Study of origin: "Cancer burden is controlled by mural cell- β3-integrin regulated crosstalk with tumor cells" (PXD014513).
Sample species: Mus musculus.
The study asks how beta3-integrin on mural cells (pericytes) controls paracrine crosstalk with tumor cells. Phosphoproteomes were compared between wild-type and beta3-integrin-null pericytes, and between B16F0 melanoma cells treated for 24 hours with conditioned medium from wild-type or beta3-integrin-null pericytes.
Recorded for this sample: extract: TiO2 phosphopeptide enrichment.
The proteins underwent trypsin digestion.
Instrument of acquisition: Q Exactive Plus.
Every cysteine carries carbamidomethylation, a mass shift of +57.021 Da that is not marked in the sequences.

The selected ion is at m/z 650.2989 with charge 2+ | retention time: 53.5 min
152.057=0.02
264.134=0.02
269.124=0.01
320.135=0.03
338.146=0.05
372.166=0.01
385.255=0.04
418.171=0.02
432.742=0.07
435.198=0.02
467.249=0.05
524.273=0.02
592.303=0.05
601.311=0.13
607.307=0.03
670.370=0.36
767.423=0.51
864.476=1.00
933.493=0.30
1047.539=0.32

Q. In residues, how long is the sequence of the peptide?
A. 12 amino acid residues.

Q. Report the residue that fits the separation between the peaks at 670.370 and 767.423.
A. The residue matching the gap of 97.053 is proline (P), residue mass 97.053.

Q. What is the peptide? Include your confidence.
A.
#1 GPNS[Phospho]PPPGMPLR - 0.99

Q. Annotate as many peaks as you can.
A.
ion	m/z
y8	864.476
y7	767.423
y6	670.370
y10-98	1047.539
y9-98	933.493
precursor-98^2+	601.311
y8^2+	432.742
b4-98	338.146
y9-98^2+	467.249
y3	385.255
b5-98	435.198
y10-98^2+	524.273
b3	269.124

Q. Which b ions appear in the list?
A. b3.

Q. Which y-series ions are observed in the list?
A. y3, y6, y7 and y8.